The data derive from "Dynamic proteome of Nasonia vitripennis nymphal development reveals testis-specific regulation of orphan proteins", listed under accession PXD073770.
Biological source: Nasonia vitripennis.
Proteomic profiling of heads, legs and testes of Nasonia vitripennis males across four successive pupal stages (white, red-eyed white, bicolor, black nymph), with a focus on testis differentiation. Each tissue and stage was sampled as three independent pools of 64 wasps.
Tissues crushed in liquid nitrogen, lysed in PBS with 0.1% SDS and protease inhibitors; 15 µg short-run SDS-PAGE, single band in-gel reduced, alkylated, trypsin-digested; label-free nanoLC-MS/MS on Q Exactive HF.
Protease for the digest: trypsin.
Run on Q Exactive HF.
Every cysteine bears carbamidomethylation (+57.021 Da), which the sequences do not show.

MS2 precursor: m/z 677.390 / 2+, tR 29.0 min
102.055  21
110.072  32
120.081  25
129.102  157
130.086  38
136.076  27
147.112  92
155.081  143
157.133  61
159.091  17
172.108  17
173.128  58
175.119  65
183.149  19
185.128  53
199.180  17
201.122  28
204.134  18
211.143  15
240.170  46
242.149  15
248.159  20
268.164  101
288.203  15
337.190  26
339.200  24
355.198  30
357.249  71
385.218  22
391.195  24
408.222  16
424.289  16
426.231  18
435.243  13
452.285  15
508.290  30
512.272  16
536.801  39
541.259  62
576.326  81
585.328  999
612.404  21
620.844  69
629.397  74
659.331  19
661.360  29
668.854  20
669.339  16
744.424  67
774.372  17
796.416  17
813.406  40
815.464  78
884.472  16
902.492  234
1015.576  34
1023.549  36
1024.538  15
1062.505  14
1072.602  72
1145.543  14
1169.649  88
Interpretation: LAPGISADGSKPIK
Match confidence: firm, 99%
Mods: none | Molecular formula: C60H104N16O19 | Matched intensity: 80% | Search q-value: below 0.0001 | Measured neutral mass: 1352.765 Da
Assigned peaks: y1 = 147.112, y3 = 357.249, y6 = 629.397, y7 = 744.424, y8 = 815.464, y9 = 902.492, y10 = 1015.576, y10^2 = 508.290, y11 = 1072.602, y11^2 = 536.801, y12 = 1169.649, y12^2 = 585.328, y13^2 = 620.844, b2 = 185.128, b4 = 339.200, b5 = 452.285, y1-18 = 129.102, y1-17 = 130.086, y12-18^2 = 576.326, a2 = 157.133, a5 = 424.289, int. PG = 155.081, int. IS-28 = 173.128, int. PI-28 = 183.149, int. IS = 201.122, int. PI = 211.143, int. PGI = 268.164, int. PGIS = 355.198, int. PGISA = 426.231, int. PGISAD = 541.259